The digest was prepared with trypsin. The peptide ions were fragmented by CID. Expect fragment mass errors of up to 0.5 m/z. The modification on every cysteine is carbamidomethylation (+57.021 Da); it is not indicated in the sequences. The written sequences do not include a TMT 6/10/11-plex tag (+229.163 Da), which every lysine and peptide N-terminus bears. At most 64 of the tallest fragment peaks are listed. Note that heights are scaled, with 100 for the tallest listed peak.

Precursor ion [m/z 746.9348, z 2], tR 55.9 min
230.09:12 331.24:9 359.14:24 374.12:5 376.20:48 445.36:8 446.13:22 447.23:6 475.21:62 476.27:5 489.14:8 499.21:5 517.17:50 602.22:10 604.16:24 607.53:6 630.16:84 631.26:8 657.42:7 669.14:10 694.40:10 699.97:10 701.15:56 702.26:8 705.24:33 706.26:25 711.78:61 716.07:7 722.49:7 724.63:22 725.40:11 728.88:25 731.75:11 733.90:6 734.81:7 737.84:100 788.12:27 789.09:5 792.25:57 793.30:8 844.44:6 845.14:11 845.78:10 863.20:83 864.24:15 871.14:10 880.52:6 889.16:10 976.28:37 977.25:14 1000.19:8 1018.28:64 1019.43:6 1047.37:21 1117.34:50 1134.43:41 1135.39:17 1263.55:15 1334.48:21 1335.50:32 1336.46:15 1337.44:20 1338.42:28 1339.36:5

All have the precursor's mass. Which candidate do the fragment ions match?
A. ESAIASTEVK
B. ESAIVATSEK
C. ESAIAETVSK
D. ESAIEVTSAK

Answer: A
b and y ions matched: 19 for A, 11 for B, 13 for C and 13 for D.

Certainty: 0.99
Peak annotations: 737.84: prec-H2O(2+) | 630.16: b4 | 863.20: y6 | 1018.28: b8 | 475.21: y2 | 792.25: y5 | 701.15: b5 | 1117.34: b9 | 517.17: b3 | 376.20: y1 | 1134.43: y9 | 976.28: y7 | 705.24: y4 | 788.12: b6 | 604.16: y3 | 359.14: b1 | 446.13: b2 | 1047.37: y8 | 1135.39: y9 iso1 | 864.24: y6 iso1 | 977.25: y7 iso1 | 889.16: b7 | 602.22: a4 | 489.14: a3 | 631.26: b4 iso1 | 793.30: y5 iso1 | 702.26: b5 iso1 | 1019.43: b8 iso1 | 447.23: b2 iso1 | 476.27: y2 iso1 | 499.21: b3-H2O | 789.09: b6 iso1